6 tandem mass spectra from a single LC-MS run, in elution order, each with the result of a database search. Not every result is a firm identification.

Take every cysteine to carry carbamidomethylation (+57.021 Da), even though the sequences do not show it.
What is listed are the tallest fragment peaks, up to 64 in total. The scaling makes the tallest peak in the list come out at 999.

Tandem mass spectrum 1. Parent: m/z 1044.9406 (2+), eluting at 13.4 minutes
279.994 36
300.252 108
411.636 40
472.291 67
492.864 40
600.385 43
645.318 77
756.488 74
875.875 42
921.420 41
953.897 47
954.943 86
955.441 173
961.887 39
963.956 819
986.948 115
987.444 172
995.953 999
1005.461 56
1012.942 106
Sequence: LEM(ox)QS(ph)DEECDRKPLSR
Estimated confidence: 90%
Chemical formula: C79H134N25O35PS2
Calculated monoisotopic mass: 2087.8653 Da
Precursor mass error: +0.6 ppm
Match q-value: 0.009
Protein's organism: Homo sapiens
Measured neutral mass: 2087.867 Da
Identified fragments: 995.953 p-H3PO4++ | 1012.942 p-CH4SO++ | 645.318 y10++ | 756.488 y6 | 472.291 y4 | 600.385 y5

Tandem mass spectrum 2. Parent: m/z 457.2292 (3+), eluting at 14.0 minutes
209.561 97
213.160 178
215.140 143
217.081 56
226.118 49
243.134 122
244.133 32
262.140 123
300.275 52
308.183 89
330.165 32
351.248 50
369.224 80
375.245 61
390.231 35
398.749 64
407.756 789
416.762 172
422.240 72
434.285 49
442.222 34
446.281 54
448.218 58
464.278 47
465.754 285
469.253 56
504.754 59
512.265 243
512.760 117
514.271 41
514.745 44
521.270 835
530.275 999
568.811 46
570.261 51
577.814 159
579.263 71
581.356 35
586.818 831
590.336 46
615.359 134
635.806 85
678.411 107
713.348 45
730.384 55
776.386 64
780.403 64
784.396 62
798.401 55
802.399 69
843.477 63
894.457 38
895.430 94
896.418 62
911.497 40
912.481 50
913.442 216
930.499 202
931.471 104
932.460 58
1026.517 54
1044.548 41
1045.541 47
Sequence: VLESLDRS(ph)KDK
Estimated confidence: 99%
Chemical formula: C54H97N16O23P
Calculated monoisotopic mass: 1368.6650 Da
Precursor mass error: +0.6 ppm
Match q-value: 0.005
Protein's organism: Homo sapiens
Measured neutral mass: 1368.666 Da
Identified fragments: 530.275 y9-H3PO4++ | 586.818 y10-H3PO4++ | 465.754 y8-H3PO4++ | 930.499 y8-H3PO4 | 213.160 b2 | 215.140 internal LE-CO | 615.359 y5-H3PO4 | 262.140 y2 | 243.134 internal LE | 308.183 y5-H3PO4++ | 635.806 y10++ | 422.240 y7-H3PO4++ | 579.263 y9++ | 217.081 internal ES | 730.384 y6-H3PO4 | 570.261 y9-H2O++ | 514.745 y8++ | 390.231 y3 | 330.165 internal LES

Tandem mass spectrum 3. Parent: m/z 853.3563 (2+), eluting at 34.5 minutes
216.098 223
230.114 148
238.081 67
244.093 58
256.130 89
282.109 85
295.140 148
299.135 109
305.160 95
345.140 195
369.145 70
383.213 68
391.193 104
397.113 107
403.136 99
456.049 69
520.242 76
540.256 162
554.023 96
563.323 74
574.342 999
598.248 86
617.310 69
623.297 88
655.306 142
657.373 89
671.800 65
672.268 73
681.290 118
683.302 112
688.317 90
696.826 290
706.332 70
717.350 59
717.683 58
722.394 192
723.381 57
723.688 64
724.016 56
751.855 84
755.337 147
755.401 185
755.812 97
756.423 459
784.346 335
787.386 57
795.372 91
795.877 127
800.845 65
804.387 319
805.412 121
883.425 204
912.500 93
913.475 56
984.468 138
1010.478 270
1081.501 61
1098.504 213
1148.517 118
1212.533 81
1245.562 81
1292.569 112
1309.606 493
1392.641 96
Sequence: SQT(ph)PNNTVTYESER
Estimated confidence: 99%
Chemical formula: C66H105N20O31P
Calculated monoisotopic mass: 1704.6992 Da
Precursor mass error: -0.7 ppm
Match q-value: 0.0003
Protein's organism: Homo sapiens
Measured neutral mass: 1704.698 Da
Identified fragments: 1309.606 y11 | 784.346 y6 | 696.826 y12-H3PO4++ | 216.098 b2 | 1098.504 y9 | 883.425 y7 | 655.306 y11++ | 984.468 y8 | 683.302 y5 | 1292.569 y11-NH3 | 299.135 b3-H3PO4 | 397.113 b3 | 391.193 y3 | 1392.641 y12-H3PO4 | 1212.533 y10 | 520.242 y4 | 800.845 y13-H2O++ | 1081.501 y9-NH3

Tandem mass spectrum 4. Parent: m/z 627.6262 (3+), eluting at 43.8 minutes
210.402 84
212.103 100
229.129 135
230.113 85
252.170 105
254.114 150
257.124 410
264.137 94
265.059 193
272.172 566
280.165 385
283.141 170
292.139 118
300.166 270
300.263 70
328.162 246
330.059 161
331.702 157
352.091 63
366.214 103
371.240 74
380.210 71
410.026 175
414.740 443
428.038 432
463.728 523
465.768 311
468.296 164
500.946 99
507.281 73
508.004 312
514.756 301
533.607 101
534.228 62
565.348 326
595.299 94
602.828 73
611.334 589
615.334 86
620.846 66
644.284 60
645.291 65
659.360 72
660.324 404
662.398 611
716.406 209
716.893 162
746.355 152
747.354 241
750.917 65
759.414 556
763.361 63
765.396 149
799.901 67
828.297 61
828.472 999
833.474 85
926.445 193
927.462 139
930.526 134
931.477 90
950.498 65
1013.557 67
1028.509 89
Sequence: SPS(ph)PLPGHPPAPARS(ph)PR
Estimated confidence: 50%
Also possible: S(ph)PSPLPGHPPAPARS(ph)PR (prob. 40%)
Protein's organism: Homo sapiens
Measured neutral mass: 1879.857 Da
Identified fragments for the leading candidate: 611.334 y12-H3PO4++ | 272.172 y2 | 660.324 y12++ | 465.768 y9-H3PO4++ | 514.756 y9++ | 716.406 y14-H3PO4++ | 254.114 b3-H3PO4 | 765.396 y14++ | 930.526 y9-H3PO4 | 292.139 internal PGH | 1028.509 y9 | 833.474 y8-H3PO4 | 799.901 y15-H3PO4++ | 352.091 b3 | 763.361 y6

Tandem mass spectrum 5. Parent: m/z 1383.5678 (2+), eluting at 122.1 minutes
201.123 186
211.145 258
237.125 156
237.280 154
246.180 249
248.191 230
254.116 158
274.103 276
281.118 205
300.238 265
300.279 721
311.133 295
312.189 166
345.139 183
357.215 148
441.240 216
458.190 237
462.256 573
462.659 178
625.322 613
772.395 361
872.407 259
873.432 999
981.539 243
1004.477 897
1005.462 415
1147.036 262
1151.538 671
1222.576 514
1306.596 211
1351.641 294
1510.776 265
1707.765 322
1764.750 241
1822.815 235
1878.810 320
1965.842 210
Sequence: (ac)-AASGESGTSGGGGS(ph)TEEAFMTFYSEVK
Estimated confidence: 60%
Also possible: (ac)-AASGESGTSGGGGST(ph)EEAFMTFYSEVK (prob. 25%); (ac)-AASGESGTS(ph)GGGGSTEEAFMTFYSEVK (prob. 10%)
Protein's organism: Homo sapiens
Measured neutral mass: 2765.121 Da
Identified fragments for the leading candidate: 873.432 y7 | 1004.477 y8 | 1151.538 y9 | 625.322 y5 | 462.256 y4 | 1222.576 y10 | 772.395 y6 | 1707.765 y15-H3PO4 | 1878.810 y18-H3PO4 | 311.133 b4-H2O | 1351.641 y11 | 274.103 internal SGE | 246.180 y2 | 1764.750 y16-H3PO4 | 458.190 b5 | 1965.842 y19-H3PO4 | 345.139 internal ASGE | 254.116 b3-H2O | 357.215 y3-H2O

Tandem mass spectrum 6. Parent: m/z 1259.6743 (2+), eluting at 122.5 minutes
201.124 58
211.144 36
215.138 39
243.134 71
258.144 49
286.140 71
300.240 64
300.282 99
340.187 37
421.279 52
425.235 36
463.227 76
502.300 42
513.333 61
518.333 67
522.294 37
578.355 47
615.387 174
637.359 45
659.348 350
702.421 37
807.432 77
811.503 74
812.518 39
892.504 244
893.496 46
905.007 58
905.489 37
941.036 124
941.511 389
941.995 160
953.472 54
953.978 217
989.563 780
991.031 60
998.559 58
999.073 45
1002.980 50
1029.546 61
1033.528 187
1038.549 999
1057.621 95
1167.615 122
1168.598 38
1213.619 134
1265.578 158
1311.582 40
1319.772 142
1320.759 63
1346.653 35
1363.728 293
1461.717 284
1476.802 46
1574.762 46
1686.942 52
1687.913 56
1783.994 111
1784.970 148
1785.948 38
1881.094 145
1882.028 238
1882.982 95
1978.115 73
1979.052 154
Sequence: LELSPPPPLLPVPVVSGS(ph)PVGSSGR
Estimated confidence: 55%
Also possible: LELSPPPPLLPVPVVS(ph)GSPVGSSGR (prob. 35%)
Protein's organism: Homo sapiens
Measured neutral mass: 2517.334 Da
Identified fragments for the leading candidate: 1038.549 y21++ | 989.563 y21-H3PO4++ | 941.511 y19++ | 659.348 y7 | 1363.728 y15-H3PO4 | 1461.717 y15 | 892.504 y19-H3PO4++ | 615.387 internal PPPPLL | 1265.578 y13 | 1979.052 y20 | 941.036 y20-H3PO4++ | 1167.615 y13-H3PO4 | 1783.994 y19-H3PO4 | 1057.621 b10 | 463.227 y5 | 1978.115 y21-H3PO4 | 243.134 b2 | 518.333 internal PPPLL | 1029.546 y21-H2O++ | 201.124 internal LS | 421.279 internal PPLL | 1686.942 y18-H3PO4 | 1476.802 y16-H3PO4 | 637.359 b6 | 502.300 internal PPPPL | 215.138 a2 | 522.294 b5-H2O | 425.235 b4-H2O | 211.144 internal PL | 1346.653 y14-H2O

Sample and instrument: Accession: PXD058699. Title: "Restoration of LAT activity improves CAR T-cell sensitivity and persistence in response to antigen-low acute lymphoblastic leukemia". The origin of the sample is Homo sapiens. Conditions of this sample: strain: Jurkat (CD22BBz CAR clone) co-incubated with NALM6; material: cells; time: 15 min co-incubation; extract: phosphopeptides (TiO2 and Fe-NTA enrichment); fraction: high pH fraction 5. Cleaved with trypsin. Mass spectrometer: Q Exactive HF-X. Fragmentation method: HCD.